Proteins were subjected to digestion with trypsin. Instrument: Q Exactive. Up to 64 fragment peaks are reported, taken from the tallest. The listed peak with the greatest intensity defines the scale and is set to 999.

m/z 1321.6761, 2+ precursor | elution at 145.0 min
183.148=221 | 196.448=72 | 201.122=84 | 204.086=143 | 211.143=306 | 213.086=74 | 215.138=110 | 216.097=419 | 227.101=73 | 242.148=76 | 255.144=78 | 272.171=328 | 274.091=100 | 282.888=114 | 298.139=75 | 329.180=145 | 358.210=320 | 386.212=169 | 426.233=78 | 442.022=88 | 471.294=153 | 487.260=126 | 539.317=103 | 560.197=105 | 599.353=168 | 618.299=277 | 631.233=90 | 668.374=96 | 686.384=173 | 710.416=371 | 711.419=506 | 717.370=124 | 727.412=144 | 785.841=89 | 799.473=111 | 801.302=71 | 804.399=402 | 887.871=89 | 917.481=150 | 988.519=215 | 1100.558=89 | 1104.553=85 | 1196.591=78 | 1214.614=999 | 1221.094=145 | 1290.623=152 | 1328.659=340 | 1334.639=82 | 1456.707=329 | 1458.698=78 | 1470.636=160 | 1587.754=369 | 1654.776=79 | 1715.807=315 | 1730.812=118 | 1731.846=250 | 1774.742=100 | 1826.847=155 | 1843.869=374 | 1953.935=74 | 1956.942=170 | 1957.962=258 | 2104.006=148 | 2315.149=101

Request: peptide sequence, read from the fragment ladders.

Converting the precursor at m/z 1321.6761 (2+) to neutral mass gives 2641.338 Da.

y series read C-terminus first; origin at water plus a proton (19.018):
y2 272.171: +253.153 = a gap (could be P + R, in either order)
y3 386.212: +114.041 = N
y4 487.260: +101.048 = T
y5 618.299: +131.039 = M
y6 717.370: +99.071 = V
y7 804.399: +87.029 = S
y8 917.481: +113.082 = L/I
y9 988.519: +71.038 = A
y11 1214.614: +226.095 = a gap (could be E + P, in either order)
y12 1328.659: +114.045 = N
y13 1456.707: +128.048 = Q
y14 1587.754: +131.047 = M
y15 1715.807: +128.053 = Q
y16 1843.869: +128.062 = Q
y17 1956.942: +113.073 = L/I
y18 2104.006: +147.064 = F
The whole peptide (MH+) lies 538.34 above the last y ion, matching an unresolved gap

The b series is read from the N-terminus and starts from a proton (1.007):
b2 216.097: +215.090 = a gap (could be N + T, or Q + S, in either order)
b3 329.180: +113.083 = L/I
b4 426.233: +97.053 = P
b5 539.317: +113.084 = L/I
b6 686.384: +147.067 = F
b7 799.473: +113.089 = L/I

From these steps alone: [215.090]LPLFLQQMQN[226.095]ALSVMTN[253.153]. Read L as L or I.

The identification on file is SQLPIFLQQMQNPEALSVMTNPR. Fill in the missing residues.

The gap of 215.090 is SQ, calculated 215.091.
The gap of 226.095 is PE, calculated 226.095.
The gap of 253.153 is PR, calculated 253.154.
Calculated mass 2641.336 Da; observed 2641.338 Da.

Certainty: high
Peak assignments:
mz,ion
183.148,int. LP-CO
201.122,int. LS
211.143,int. LP
216.097,b2
227.101,int. PE
242.148,int. QL
255.144,y2-NH3
272.171,y2
298.139,int. PEA
329.180,b3
358.210,int. PIF
386.212,y3
426.233,b4
471.294,int. LPIF
487.260,y4
539.317,b5
599.353,int. PIFLQ
618.299,y5
668.374,b6-H2O
686.384,b6
717.370,y6
727.412,int. PIFLQQ
799.473,b7
804.399,y7
917.481,y8
988.519,y9
1214.614,y11
1328.659,y12
1456.707,y13
1587.754,y14
1715.807,y15
1826.847,y16-NH3
1843.869,y16
1956.942,y17
2104.006,y18